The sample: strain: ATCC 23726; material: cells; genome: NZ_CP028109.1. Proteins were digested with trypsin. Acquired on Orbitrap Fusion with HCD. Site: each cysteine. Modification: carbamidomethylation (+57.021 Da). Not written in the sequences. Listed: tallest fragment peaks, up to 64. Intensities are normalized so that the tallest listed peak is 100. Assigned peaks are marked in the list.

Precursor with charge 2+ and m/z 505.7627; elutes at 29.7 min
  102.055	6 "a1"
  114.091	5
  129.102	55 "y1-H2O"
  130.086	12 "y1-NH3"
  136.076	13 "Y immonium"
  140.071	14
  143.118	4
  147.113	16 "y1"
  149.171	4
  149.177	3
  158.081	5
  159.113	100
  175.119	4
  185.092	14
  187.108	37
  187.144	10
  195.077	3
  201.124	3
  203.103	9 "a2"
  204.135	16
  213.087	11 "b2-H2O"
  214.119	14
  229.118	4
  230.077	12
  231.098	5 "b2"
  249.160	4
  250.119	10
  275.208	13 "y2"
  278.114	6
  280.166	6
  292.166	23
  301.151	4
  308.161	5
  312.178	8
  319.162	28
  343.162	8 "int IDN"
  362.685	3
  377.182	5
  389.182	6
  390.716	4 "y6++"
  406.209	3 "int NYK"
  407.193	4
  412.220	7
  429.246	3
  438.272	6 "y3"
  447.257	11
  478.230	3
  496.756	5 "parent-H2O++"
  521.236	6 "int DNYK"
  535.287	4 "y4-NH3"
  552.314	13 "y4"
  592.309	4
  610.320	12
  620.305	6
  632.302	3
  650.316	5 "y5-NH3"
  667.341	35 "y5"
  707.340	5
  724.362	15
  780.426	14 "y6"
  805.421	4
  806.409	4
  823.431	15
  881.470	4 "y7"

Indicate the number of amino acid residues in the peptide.
The peptide is 8 residues long.

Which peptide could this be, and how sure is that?
* ETIDNYKK 99%
Likely co-fragmented peptide: SVVNYKDGK, 2+, precursor 505.27. Ions: b2 187.108, y2 204.135, y3 319.162, y4 447.257, y5 610.320, y6 724.362, b7 806.409, y7 823.431